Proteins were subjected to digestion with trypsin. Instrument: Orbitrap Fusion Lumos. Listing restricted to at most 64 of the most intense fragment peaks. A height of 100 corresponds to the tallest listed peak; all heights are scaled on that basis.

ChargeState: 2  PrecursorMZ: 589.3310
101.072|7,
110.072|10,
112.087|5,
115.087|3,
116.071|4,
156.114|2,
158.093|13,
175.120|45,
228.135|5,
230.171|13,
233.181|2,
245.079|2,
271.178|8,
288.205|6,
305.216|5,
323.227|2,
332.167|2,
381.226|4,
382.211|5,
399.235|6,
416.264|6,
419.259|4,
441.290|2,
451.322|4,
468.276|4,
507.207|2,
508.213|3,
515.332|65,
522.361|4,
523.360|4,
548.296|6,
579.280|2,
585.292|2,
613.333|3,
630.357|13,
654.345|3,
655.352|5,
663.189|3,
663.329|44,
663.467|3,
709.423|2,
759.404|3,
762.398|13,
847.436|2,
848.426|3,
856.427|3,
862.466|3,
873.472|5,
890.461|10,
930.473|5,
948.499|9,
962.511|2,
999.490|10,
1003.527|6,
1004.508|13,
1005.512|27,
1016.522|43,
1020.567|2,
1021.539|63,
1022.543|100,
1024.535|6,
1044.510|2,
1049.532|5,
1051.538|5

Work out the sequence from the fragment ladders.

Precursor m/z 589.3310 at 2+ works out to 1176.647 Da neutral mass.

y ions, from the C-terminus, starting at water plus a proton (19.018):
y1 175.120: +156.102 = R
y2 288.205: +113.085 = L/I
y3 416.264: +128.059 = Q
y4 515.332: +99.068 = V
y5 630.357: +115.025 = D
y6 759.404: +129.047 = E
Step from the last y ion to MH+: 418.25 = N with the terminal +304.21

b series, reading in from the N-terminus, initial value a proton (1.007):
b1 419.259: +418.252 = N with the terminal +304.21
b2 548.296: +129.037 = E
b3 663.329: +115.033 = D
b4 762.398: +99.069 = V
b5 890.461: +128.063 = Q
Interval from the last b ion to the full peptide (MH+ less H2O): 269.18 = a mass that would fit L/I + R

Result: [+304.2071]-NEDVQLR, 1176.642 Da (calculated). The ladders do not distinguish L from I.

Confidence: high, 99%
Fragment ions: y1 175.12; y2 288.21; y3 416.26; y4 515.33; y5 630.36; y6 759.40; b1 419.26; b2 548.30; b3 663.33; b4 762.40; b5 890.46; y1-NH3 158.09; y2-NH3 271.18; y3-NH3 399.24; y5-NH3 613.33; a5 862.47; Imm-Q 101.07; Imm-R-NH3 112.09; whole tag 305.22